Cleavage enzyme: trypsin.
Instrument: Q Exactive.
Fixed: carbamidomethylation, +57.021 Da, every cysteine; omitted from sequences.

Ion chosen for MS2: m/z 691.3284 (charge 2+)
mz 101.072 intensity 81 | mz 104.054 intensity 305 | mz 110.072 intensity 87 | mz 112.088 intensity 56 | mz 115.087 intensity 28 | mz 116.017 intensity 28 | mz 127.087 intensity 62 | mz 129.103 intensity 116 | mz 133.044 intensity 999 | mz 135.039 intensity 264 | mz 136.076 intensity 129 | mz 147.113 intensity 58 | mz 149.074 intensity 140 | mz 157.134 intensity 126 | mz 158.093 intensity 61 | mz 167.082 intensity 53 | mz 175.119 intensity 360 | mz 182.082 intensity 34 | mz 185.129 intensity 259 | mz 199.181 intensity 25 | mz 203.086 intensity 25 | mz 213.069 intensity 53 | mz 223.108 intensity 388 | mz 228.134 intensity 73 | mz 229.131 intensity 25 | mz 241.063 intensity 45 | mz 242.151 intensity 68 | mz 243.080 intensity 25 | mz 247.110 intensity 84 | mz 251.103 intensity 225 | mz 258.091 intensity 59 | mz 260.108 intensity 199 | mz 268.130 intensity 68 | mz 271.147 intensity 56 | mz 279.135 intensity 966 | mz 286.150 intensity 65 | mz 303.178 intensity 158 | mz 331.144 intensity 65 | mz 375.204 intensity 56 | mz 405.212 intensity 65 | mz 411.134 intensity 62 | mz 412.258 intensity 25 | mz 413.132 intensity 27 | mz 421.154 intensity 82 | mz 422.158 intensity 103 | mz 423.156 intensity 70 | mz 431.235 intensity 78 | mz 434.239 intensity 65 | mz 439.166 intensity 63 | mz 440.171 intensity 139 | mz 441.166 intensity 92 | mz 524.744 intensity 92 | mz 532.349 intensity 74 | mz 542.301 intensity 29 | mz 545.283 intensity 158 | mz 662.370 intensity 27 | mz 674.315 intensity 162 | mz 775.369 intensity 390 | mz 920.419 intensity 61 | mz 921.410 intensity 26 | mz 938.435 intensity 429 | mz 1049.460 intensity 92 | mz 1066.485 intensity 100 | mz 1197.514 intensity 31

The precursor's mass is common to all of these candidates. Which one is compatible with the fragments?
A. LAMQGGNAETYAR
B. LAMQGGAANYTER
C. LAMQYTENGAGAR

Answer: C, LAMQYTENGAGAR.

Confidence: 0.99
Fragment annotation: 175.119 [y1], 303.178 [y3], 431.235 [y5], 545.283 [y6], 674.315 [y7], 775.369 [y8], 938.435 [y9], 1066.485 [y10], 1197.514 [y11], 185.129 [b2], 158.093 [y1-NH3], 229.131 [y2-NH3], 286.150 [y3-NH3], 920.419 [y9-H2O], 921.410 [y9-NH3], 1049.460 [y10-NH3], 524.744 [y10-H2O++], 157.134 [a2], 331.144 [internal AMQ], 101.072 [Q immonium], 104.054 [M immonium], 112.088 [R-NH3 immonium], 136.076 [Y immonium]